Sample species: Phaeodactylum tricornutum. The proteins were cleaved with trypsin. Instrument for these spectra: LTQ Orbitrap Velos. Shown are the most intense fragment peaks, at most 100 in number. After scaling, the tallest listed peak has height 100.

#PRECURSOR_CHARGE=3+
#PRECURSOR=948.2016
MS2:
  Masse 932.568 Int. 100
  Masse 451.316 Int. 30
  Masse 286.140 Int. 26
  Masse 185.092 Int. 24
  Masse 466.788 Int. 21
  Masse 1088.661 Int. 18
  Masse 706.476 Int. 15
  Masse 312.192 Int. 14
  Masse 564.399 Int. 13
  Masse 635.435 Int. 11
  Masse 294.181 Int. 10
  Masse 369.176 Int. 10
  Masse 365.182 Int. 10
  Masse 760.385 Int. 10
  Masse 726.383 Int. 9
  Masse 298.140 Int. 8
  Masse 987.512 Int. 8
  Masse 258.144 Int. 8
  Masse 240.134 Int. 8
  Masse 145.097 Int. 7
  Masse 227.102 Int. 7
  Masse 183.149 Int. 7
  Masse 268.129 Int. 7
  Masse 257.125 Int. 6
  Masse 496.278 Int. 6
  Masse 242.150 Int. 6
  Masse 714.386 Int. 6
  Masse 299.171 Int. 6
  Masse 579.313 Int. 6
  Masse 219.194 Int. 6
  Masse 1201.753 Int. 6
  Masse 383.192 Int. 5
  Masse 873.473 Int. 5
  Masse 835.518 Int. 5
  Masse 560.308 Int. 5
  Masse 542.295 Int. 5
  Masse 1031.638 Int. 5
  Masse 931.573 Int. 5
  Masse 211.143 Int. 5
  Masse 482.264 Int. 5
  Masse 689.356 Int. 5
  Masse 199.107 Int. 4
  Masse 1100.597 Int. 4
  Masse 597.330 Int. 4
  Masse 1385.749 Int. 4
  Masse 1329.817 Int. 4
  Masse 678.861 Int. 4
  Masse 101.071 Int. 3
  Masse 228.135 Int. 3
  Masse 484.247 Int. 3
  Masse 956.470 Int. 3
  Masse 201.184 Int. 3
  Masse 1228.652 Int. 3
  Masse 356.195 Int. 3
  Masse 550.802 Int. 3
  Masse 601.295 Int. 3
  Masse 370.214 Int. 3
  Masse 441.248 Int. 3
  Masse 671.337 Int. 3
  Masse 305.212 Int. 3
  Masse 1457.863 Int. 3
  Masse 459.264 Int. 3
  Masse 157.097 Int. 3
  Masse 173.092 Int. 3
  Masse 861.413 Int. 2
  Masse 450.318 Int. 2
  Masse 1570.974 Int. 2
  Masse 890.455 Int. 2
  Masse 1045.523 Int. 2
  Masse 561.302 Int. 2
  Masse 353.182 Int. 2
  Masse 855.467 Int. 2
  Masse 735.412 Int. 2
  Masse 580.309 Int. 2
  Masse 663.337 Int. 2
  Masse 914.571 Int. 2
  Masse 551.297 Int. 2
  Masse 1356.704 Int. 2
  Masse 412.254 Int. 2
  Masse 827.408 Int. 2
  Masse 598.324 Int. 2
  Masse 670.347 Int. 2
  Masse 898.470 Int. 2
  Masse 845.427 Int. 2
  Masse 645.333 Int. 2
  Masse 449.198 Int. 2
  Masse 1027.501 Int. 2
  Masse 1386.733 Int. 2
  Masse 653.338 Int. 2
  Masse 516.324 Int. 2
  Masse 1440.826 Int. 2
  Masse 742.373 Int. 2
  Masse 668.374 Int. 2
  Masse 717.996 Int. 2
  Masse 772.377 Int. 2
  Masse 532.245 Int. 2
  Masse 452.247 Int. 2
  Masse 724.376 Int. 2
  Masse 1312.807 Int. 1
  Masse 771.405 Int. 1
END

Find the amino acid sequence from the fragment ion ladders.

For the precursor at m/z 948.2016 in charge state 3+, the neutral mass is 2841.583 Da.

From the C-terminus, the y series, with water plus one proton (19.018) as its origin:
y1 451.316: +432.298 = K(+304.21)
y2 564.399: +113.083 = L/I
y3 635.435: +71.036 = A
y4 706.476: +71.041 = A
y5 835.518: +129.042 = E
y6 932.568: +97.050 = P
y7 1031.638: +99.070 = V
y8 1088.661: +57.023 = G
y9 1201.753: +113.092 = L/I
y10 1329.817: +128.064 = Q
y11 1457.863: +128.046 = Q
Difference between MH+ and the last y ion: 1384.73 = residues not identified by this step

b-ion ladder, read starting at the N-terminus, from a single proton (1.007):
b2 185.092: +184.085 = a gap that may be P + S (this step gives no order)
b3 286.140: +101.048 = T
b4 383.192: +97.052 = P
b5 496.278: +113.086 = L/I
b6 597.330: +101.052 = T
b8 845.427: +248.097 = a gap that may be F + T, or M(+15.99) + T (this step gives no order)
b10 1045.523: +200.096 = a gap that may be A + E (this step gives no order)
b(n) 1385.749: +340.226 = residues not identified by this step

Result: <184.085>TPLT<248.097><200.096><340.226>QQLGVPEAALK[iTRAQ8plex], incomplete where a mass is shown. L = Leu or Ile.

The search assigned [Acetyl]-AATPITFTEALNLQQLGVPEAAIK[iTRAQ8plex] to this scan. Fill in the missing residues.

184.085: [Acetyl]-AA, 184.085 by calculation
248.097: FT, 248.116 by calculation
200.096: EA, 200.080 by calculation
340.226: LNL, 340.211 by calculation
The peptide's calculated mass is 2841.579 Da.

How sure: near certain
Peak labels: 451.316 = y1, 564.399 = y2, 635.435 = y3, 706.476 = y4, 835.518 = y5, 932.568 = y6, 466.788 = y6++, 1031.638 = y7, 516.324 = y7++, 1088.661 = y8, 1201.753 = y9, 1329.817 = y10, 1457.863 = y11, 1570.974 = y12, 185.092 = b2, 286.140 = b3, 383.192 = b4, 496.278 = b5, 597.330 = b6, 845.427 = b8, 1045.523 = b10, 1385.749 = b13, 914.571 = y6-H2O, 1440.826 = y11-NH3, 268.129 = b3-H2O, 365.182 = b4-H2O, 579.313 = b6-H2O, 726.383 = b7-H2O, 956.470 = b9-H2O, 1027.501 = b10-H2O, 157.097 = a2, 258.144 = a3, 145.097 = int(AT-CO), 173.092 = int(AT), 183.149 = int(PI-CO), 199.107 = int(TP), 211.143 = int(PI), 227.102 = int(PE), 228.135 = int(LN), 242.150 = int(LQ), 257.125 = int(QQ), 294.181 = int(TPI-H2O), 298.140 = int(PEA), 299.171 = int(ALN), 312.192 = int(TPI), 356.195 = int(NLQ), 369.176 = int(PEAA), 412.254 = int(ALNL), 482.264 = int(PEAAI), 560.308 = int(PITFT), 101.071 = immonium Q, 305.212 = tag ion